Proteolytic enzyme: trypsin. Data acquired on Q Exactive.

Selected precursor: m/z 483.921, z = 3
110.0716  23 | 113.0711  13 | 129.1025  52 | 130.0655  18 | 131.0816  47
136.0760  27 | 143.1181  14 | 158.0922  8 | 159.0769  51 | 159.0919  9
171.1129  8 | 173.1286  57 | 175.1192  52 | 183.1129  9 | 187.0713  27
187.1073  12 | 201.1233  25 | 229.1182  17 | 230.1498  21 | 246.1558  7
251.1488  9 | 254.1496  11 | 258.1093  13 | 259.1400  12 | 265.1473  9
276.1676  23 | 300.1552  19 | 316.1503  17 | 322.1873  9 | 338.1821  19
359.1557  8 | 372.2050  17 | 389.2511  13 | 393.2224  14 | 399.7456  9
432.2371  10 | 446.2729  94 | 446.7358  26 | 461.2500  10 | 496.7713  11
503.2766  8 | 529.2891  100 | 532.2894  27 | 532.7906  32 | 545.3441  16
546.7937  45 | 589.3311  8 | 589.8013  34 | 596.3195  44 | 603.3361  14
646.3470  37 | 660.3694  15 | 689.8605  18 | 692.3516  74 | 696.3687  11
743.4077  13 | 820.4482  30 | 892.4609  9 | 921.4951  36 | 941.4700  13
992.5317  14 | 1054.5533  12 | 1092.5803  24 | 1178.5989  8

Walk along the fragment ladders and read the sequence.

The precursor ion (m/z 483.921, charge 3+) has a neutral mass of 1448.741 Da.

y series read C-terminus first; origin at water plus a proton (19.018):
y1 175.1192: +156.1014 = R
y2 246.1558: +71.0366 = A
y3 432.2371: +186.0813 = W
y4 529.2891: +97.0520 = P
y5 692.3516: +163.0625 = Y
y6 820.4482: +128.0966 = K
y7 921.4951: +101.0469 = T
y8 992.5317: +71.0366 = A
y ion 1178.5989: +186.0672 = a gap, perhaps W, or A + D, or E + G
Remaining mass between the last y ion and MH+: 271.15 = an unresolved gap

Combined: [gap 271.15][gap 186.0672]ATKYPWAR. These steps give only the mass of each gap.

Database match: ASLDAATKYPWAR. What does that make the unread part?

271.15 = ASL (calculated 271.153)
186.0672 = DA (calculated 186.064)
Its calculated mass is 1448.741 Da, and the precursor gives 1448.741.

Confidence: 0.99
Assigned peaks: [(131.0816, "a2"), (136.0760, "immonium Y"), (158.0922, "y1-NH3"), (159.0769, "b2"), (159.0919, "immonium W"), (173.1286, "internal-SL-CO"), (175.1192, "y1"), (183.1129, "internal-SL-H2O"), (187.0713, "internal-DA"), (201.1233, "internal-SL"), (229.1182, "internal-LD"), (230.1498, "internal-TK"), (246.1558, "y2"), (254.1496, "b3-H2O"), (258.1093, "internal-DAA"), (265.1473, "y4(2+)"), (300.1552, "internal-LDA"), (316.1503, "internal-SLD"), (359.1557, "internal-DAAT"), (432.2371, "y3"), (461.2500, "y7(2+)"), (496.7713, "y8(2+)"), (529.2891, "y4"), (532.2894, "y9(2+)"), (532.7906, "y9(2+) M+1"), (589.8013, "y10(2+)"), (646.3470, "y11(2+)"), (689.8605, "y12(2+)"), (692.3516, "y5"), (820.4482, "y6"), (921.4951, "y7"), (992.5317, "y8"), (1178.5989, "y10")]